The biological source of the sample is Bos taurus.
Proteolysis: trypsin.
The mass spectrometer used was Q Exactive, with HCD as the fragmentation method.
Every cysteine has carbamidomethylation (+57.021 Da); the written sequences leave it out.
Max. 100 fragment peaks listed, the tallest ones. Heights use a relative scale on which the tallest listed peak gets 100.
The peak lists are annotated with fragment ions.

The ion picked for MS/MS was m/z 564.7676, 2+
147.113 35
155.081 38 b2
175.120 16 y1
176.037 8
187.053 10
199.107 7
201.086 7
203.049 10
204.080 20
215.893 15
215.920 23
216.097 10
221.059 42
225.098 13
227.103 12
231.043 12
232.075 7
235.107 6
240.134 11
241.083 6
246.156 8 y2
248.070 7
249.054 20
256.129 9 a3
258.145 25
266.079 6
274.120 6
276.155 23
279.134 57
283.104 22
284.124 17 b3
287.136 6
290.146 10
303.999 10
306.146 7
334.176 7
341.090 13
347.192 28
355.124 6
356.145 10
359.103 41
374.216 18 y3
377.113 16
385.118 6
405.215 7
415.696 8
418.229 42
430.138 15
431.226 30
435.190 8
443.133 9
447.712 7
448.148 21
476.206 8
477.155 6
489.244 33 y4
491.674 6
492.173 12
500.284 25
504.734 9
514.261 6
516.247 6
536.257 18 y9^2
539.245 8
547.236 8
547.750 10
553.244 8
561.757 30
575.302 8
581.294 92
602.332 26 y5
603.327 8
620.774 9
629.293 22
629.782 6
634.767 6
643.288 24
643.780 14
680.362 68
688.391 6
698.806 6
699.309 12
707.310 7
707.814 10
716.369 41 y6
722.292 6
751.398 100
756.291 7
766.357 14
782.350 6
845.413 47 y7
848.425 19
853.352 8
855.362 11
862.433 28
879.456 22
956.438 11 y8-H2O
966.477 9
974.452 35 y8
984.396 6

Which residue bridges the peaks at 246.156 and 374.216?
Measured gap 128.060 versus residue mass 128.059: a match to glutamine (Q).

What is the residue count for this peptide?
It contains 10 residues.

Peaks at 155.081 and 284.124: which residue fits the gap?
Gap 129.043: glutamate (E), residue mass 129.043.

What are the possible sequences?
GPEENLDQAR
Estimated probability: 0.99